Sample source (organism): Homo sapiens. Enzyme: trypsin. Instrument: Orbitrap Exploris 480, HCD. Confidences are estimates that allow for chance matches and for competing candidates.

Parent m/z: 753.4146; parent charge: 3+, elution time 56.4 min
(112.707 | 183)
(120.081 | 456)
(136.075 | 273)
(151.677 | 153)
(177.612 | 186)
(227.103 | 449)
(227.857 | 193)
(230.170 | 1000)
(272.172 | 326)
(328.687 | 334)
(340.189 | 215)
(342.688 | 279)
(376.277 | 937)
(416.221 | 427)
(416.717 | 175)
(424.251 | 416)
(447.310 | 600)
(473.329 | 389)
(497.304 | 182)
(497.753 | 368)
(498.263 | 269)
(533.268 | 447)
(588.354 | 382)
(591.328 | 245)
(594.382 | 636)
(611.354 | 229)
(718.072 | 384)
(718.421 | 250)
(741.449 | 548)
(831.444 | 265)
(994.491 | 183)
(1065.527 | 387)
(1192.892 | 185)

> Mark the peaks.
230.170 → cleaved tag
376.277 → y1
594.382 → y3
447.310 → y2
741.449 → y4
120.081 → immonium F
227.103 → internal-PE
533.268 → b6^2
416.221 → b4^2
424.251 → b1
1065.527 → b6
588.354 → y8-H2O^2
497.753 → b5^2
342.688 → b3^2
136.075 → immonium Y
831.444 → b4
340.189 → internal-PEL
994.491 → b5

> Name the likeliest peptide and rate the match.
[+229.1629]-H[+57.0215]PYFYAPELLFFAK[+229.1629] (prob. 0.90)

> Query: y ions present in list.
y1, y2, y3 and y4.

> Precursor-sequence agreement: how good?
Computed m/z 753.4187, giving -5.4 ppm error.

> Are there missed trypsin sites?
No missed sites.

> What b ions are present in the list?
b1, b3, b4, b5 and b6.